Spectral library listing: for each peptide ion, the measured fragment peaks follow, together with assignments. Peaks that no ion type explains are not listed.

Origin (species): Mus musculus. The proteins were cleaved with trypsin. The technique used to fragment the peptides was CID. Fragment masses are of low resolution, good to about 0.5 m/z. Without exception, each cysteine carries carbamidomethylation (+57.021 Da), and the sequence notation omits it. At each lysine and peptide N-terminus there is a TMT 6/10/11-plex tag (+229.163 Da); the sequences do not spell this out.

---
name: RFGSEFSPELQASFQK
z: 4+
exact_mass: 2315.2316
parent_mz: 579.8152
mz_array: [369.69, 376.23, 377.18, 504.11, 633.88, 651.13, 652.22, 690.36, 738.17, 754.49, 790.07, 824.60, 833.51, 907.07]
intensity_array: [8, 51, 11, 100, 24, 16, 7, 16, 9, 50, 38, 53, 41, 12]
ion: ["y4++", "y1", "y1 M+1", "y2", "b9++", "y3", "y3 M+1", "b10++", "y4", "b11++", "b12++", "b13-H2O++ or b13-NH3++", "b13++", "b14++"]
Reliability: confident

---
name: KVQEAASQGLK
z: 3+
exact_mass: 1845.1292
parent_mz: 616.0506
mz_array: [376.16, 407.72, 472.19, 489.28, 507.81, 534.42, 543.26, 546.19, 577.85, 580.71, 586.85, 610.07, 650.72, 674.21, 679.33, 735.80, 761.25, 832.19, 903.36]
intensity_array: [30, 10, 41, 13, 41, 20, 59, 41, 12, 37, 63, 100, 32, 15, 31, 26, 25, 15, 8]
ion: ["y1", "b3++ or y6-H2O++", "b4++ or y2-NH3", "y2", "b5++", "b6-H2O++", "b6++", "y3", "b7-H2O++", "y9++", "b7++", "parent-H2O+++", "b8++", "y4", "b9++", "b10++", "y5", "y6", "y7"]
Reliability: confident

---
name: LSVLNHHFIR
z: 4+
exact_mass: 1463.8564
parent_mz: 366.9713
mz_array: [313.10, 343.36, 346.24, 355.47, 412.41, 430.39, 431.39, 435.43, 468.92, 511.35, 515.86, 518.48, 529.34, 530.38, 572.34]
intensity_array: [28, 5, 9, 9, 70, 31, 3, 3, 100, 3, 4, 8, 29, 5, 4]
ion: ["y7+++", "b1", "y8+++ or y5-H2O++", "y5++", "y6++", "b2", "b2 M+1", "y3", "y7++", "b3-H2O", "b7++", "y8++", "b3", "b3 M+1", "y4"]
Reliability: confident